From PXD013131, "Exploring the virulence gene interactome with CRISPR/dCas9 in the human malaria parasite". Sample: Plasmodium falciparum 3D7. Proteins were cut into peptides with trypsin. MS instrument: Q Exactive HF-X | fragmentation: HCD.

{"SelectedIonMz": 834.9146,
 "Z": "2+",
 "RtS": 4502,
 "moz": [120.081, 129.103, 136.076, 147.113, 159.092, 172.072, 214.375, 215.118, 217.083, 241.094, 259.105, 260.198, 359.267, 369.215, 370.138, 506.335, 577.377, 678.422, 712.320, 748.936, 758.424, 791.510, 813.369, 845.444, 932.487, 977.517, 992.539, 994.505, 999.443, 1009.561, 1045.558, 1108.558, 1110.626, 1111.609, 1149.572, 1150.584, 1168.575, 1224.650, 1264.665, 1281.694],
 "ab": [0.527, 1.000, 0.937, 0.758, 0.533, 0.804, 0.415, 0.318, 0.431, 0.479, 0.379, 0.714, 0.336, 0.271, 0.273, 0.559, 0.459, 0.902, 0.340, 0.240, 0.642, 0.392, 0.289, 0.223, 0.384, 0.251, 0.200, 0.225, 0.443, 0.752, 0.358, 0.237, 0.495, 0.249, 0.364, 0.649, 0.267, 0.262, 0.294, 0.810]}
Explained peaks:
ion	m/z
y1	147.113
y2	260.198
y3	359.267
y4	506.335
y5	577.377
y6	678.422
y7	791.510
y9	1110.626
y11	1281.694
b2	172.072
b3	259.105
y1-H2O	129.103
y8-NH3	992.539
y11-NH3	1264.665
b3-H2O	241.094
b4-H2O	370.138
int SE	217.083
Imm-F	120.081
Imm-W	159.092
Assignment: GNSEGNTW[Dioxidation]LTAFVLK
Est. probability: 90%
PTMs: dioxidation on W8 | Elemental formula: C74H113N19O25 | Theoretical neutral mass: 1667.8155 Da | Error: -0.5 ppm | Explained intensity: 56% | Protein: Alpha-2-macroglobulin (A2M, Q7SIH1) | Protein's organism: Bos taurus | Residues whose order the peaks leave open: G1-N2, G5-N6, T7-W8